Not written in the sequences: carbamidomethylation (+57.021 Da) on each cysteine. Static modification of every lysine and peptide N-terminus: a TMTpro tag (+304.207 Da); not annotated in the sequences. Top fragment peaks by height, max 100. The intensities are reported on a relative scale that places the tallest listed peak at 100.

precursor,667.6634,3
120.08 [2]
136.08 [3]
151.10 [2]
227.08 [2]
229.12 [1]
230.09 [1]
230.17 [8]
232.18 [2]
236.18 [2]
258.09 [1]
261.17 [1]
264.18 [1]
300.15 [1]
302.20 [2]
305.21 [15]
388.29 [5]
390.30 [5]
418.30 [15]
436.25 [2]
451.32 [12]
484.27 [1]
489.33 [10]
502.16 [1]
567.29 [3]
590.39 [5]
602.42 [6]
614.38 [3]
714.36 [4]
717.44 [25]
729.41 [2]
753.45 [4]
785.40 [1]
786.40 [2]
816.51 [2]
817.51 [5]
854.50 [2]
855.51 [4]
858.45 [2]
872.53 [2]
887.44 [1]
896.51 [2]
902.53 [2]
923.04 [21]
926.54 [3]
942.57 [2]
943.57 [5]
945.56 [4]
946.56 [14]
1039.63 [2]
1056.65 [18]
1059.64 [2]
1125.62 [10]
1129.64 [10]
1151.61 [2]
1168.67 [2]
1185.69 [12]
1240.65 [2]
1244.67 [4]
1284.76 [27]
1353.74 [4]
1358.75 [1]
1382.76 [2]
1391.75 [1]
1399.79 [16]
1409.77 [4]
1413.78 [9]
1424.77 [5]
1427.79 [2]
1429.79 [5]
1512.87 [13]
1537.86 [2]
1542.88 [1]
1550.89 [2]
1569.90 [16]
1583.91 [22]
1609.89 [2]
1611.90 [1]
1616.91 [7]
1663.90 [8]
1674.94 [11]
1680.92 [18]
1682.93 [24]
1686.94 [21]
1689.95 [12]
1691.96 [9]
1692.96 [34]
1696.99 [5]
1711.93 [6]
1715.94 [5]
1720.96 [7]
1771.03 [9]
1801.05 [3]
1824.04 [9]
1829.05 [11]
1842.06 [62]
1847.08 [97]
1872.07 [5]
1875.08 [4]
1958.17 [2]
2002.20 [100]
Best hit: MMFATPCEDYK
Match confidence: 90%
Formula: C76[13C]14H139N15[15N]4O25S3
Calculated monoisotopic mass: 1999.9703 Da
Intensity explained: 6%
Cleavages seen: 8 of 10
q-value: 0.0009
Observed mass: 1999.968 Da
Ion assignments: immonium F (120.08), immonium Y (136.08), cleaved tag (305.21), b1 (436.25), y1 (451.32), b2 (567.29), y2 (614.38), b3 (714.36), y3 (729.41), b4 (785.40), y4 (858.45)

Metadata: Protease used: trypsin. Acquisition was done on Orbitrap Exploris 480. Fragment m/z values are singly charged equivalents where a charge could be assigned, and as recorded otherwise.